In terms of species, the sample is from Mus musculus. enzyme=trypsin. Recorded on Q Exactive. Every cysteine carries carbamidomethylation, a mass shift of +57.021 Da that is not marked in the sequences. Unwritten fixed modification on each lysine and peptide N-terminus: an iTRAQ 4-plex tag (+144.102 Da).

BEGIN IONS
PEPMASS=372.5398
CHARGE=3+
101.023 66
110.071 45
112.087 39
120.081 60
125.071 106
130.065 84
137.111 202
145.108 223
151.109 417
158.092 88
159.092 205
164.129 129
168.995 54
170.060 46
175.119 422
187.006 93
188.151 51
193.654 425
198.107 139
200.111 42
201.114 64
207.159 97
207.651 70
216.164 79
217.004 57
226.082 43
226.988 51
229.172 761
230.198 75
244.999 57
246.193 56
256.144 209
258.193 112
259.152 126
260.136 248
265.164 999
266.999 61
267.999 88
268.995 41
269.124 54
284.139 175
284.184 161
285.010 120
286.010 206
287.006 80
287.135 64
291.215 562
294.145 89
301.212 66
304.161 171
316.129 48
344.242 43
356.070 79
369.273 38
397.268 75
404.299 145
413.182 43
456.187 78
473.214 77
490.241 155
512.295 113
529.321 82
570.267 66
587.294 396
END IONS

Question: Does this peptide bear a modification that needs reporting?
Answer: No modification to report.

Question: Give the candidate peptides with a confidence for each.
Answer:
* RLDPWER | 99%

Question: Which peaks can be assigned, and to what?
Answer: 112.087 -> imm(R-NH3), 145.108 -> cleaved tag, 151.109 -> b1++, 158.092 -> y1-NH3, 159.092 -> imm(W), 175.119 -> y1, 207.651 -> b2++, 265.164 -> b3++, 287.135 -> y2-NH3, 301.212 -> b1, 304.161 -> y2, 397.268 -> b2-NH3, 413.182 -> internal-PWE, 473.214 -> y3-NH3, 490.241 -> y3, 512.295 -> b3-NH3, 529.321 -> b3, 570.267 -> y4-NH3, 587.294 -> y4

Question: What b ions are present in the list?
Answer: b1, b2 and b3.

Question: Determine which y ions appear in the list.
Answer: y1, y2, y3 and y4.